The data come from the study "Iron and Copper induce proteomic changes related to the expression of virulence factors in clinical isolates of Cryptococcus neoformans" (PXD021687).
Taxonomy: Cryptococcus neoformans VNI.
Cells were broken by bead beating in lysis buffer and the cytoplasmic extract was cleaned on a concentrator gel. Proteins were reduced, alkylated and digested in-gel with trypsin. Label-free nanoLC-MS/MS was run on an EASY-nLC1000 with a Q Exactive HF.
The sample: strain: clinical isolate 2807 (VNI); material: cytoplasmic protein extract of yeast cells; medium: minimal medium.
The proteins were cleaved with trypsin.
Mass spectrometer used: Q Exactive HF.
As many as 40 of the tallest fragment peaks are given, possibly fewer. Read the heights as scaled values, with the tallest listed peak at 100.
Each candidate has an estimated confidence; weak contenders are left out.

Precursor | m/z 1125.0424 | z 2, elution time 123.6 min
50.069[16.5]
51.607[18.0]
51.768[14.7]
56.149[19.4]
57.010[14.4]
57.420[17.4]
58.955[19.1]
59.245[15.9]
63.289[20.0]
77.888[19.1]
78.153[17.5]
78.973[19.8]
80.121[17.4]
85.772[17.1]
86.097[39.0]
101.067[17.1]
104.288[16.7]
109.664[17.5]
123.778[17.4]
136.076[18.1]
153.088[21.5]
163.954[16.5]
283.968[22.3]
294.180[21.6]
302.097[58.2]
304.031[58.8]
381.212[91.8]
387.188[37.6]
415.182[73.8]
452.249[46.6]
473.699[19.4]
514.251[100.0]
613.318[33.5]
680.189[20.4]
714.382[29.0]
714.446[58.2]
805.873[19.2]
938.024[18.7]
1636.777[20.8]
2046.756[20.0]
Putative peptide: DADIVVDC[Carbamidomethyl]IAASGPDNALASFK - probable
Modified residues: carbamidomethylation on C8
Monoisotopic mass: 2248.0682 Da
Precursor mass error: +0.9 ppm
Share of listed intensity explained: 43%
Protein match: NAD-dependent epimerase/dehydratase domain-containing protein (CNAG_01081, J9VTM0)
Species: Cryptococcus neoformans
Order taken from the database: D1-D3, D7-L18, F21-K22
Assigned peaks:
b5: 514.251
y3: 381.212
b4: 415.182
b3: 302.097
y4: 452.249
L/I immonium: 86.097
a4: 387.188
b6: 613.318
y2: 294.180